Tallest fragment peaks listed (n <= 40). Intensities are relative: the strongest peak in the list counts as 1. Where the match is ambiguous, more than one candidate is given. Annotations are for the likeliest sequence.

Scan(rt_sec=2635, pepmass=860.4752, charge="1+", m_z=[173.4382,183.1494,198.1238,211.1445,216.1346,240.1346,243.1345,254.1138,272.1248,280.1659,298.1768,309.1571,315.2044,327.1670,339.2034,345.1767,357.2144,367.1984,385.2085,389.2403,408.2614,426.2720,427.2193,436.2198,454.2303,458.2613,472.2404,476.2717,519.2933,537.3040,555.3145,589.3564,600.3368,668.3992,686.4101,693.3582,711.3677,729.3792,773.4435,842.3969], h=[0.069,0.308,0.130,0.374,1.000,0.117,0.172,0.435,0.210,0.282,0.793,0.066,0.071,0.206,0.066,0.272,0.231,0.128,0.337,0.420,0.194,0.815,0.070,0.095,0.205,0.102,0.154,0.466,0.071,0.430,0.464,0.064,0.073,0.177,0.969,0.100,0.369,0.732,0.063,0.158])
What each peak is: 389.2403 y3 +KEL | 476.2717 y4 +S | 589.3564 y5 +L | 686.4101 y6 +P | 773.4435 y7 +S | 272.1248 b3 +SSP | 385.2085 b4 +L | 472.2404 b5 +S | 600.3368 b6 +K | 729.3792 b7 +E | 243.1345 y2-18 | 458.2613 y4-18 | 668.3992 y6-18 | 367.1984 b4-18 | 454.2303 b5-18 | 711.3677 b7-18 | 357.2144 a4 | 280.1659 int(SPL-18) | 298.1768 int(SPL) | 327.1670 int(SKE-18) | 345.1767 int(SKE) | 426.2720 int(PLSK) | 555.3145 int(PLSKE)
Peptide candidates:
1. SSPLSKEL	very high
Error: +3.3 ppm; Explained intensity: 67%; Bonds covered: 7 of 7; Order not fixed by the main ion series: none

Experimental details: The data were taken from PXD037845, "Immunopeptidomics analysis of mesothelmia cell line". Sample from Homo sapiens. Undigested sample; no protease applied. Note that the instrument was Orbitrap Fusion.